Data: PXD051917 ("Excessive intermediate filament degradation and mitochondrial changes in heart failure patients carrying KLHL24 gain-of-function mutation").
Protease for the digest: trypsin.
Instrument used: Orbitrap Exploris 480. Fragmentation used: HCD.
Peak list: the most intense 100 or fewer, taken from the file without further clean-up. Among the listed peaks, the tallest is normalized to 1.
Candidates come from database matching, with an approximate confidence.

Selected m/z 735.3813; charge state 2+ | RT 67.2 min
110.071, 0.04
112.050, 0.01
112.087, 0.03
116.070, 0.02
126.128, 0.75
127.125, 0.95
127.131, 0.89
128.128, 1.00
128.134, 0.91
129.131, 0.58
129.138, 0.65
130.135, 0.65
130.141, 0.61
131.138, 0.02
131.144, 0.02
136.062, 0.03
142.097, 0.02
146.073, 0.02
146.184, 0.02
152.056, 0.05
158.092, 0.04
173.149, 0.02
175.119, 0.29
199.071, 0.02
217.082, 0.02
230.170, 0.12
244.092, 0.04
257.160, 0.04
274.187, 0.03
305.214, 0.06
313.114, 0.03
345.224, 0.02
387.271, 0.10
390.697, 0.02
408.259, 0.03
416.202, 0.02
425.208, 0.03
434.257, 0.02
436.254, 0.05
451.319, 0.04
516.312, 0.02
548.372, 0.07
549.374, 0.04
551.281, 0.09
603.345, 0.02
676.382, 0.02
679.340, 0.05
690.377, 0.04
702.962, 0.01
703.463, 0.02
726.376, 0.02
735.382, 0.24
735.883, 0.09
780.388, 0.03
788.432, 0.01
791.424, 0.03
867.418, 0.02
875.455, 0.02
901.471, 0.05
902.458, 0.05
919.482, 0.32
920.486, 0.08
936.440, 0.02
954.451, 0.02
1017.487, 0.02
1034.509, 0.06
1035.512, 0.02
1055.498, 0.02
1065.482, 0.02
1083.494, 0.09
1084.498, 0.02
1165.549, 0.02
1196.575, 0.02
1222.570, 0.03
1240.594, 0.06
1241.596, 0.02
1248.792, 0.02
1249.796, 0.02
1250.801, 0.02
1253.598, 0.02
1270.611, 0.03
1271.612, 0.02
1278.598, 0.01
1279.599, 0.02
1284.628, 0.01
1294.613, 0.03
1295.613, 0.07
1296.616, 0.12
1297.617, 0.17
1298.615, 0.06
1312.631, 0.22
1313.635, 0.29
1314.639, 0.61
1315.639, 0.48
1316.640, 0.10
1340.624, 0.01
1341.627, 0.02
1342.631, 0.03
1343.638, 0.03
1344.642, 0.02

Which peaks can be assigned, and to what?
y1+ +R at 175.12, y2+ +V at 274.19, y3+ +I at 387.27, y4+ +E at 516.31, y5+ +S at 603.35, y6+ +S at 690.38, y7+ +T at 791.42, y8+ +Q at 919.48, y9+ +D at 1034.51, b1+ +[TMTpro]-M at 436.25, b2+ +D at 551.28, b3+ +Q at 679.34, b4+ +T at 780.39, b5+ +S at 867.42, b6+ +S at 954.45, b7+ +E at 1083.49, b8+ +I at 1196.58, y1-NH3+ at 158.09, y2-NH3+ at 257.16, y8-H2O+ at 901.47, y8-NH3+ at 902.46, y9-NH3+ at 1017.49, b6-H2O+ at 936.44, b7-H2O+ at 1065.48, a1+ at 408.26, a7+ at 1055.50, prec-H2O++ at 726.38, prec++ at 735.38, immonium R-NH3 at 112.09, cleaved tag at 305.21, reporter ion at 126.13, reporter ion at 127.13, reporter ion at 127.13, reporter ion at 128.13, reporter ion at 128.13, reporter ion at 129.13, reporter ion at 129.14, reporter ion at 130.14, reporter ion at 130.14, reporter ion at 131.14, reporter ion at 131.14, prec++ iso1 at 735.88, y8+ iso1 at 920.49, y9+ iso1 at 1035.51, b7+ iso1 at 1084.50

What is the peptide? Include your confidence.
- [TMTpro]-MDQTSSEIVR	very high

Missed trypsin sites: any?
It has none.